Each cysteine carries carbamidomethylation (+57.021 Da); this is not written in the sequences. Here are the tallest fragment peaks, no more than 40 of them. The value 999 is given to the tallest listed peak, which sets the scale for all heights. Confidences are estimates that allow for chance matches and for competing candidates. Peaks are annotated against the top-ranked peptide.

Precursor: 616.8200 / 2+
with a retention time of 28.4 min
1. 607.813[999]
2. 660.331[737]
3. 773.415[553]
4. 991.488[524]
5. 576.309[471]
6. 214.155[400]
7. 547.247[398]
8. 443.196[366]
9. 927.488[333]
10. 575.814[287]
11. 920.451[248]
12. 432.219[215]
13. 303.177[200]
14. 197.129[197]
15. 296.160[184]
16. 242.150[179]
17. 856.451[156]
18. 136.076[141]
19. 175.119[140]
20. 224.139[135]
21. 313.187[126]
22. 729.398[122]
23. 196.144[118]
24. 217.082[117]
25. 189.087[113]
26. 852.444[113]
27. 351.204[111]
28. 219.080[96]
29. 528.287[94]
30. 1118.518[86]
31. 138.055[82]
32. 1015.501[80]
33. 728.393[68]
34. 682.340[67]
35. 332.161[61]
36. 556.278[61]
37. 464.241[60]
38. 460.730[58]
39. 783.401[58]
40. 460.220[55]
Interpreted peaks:
175.119 y1 +R
303.177 y2 +Q
432.219 y3 +E
547.247 y4 +D
660.331 y5 +L
773.415 y6 +I
920.451 y7 +M(ox)
460.730 y7^2+
991.488 y8 +A
242.150 b2 +QL
313.187 b3 +A
460.220 b4 +M(ox)
856.451 y7-CH4SO
927.488 y8-CH4SO
224.139 b2-H2O
296.160 b3-NH3
443.196 b4-NH3
556.278 b5-NH3
783.401 b7-H2O
214.155 a2
607.813 parent-H2O^2+
219.080 internal-AM(ox)
332.161 internal-LAM(ox)
Best hit: QLAM(ox)ILDEQR
Conf.: almost certain
Modified residues: oxidation on M4
Precursor mass error: +1.9 ppm
Explained intensity: 73%
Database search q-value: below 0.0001
Neutral mass: 1231.625 Da
Residues whose order the peaks leave open: Q1-L2

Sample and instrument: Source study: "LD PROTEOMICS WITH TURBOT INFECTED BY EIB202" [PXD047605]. The sample analysed here came from Scophthalmus maximus. Experimental condition: material: liver lipid droplets; time: 48 hours post-injection; treatment: PBS injection (control). Digestion enzyme: trypsin. The mass spectrometer used was Q Exactive HF, with HCD as the fragmentation method.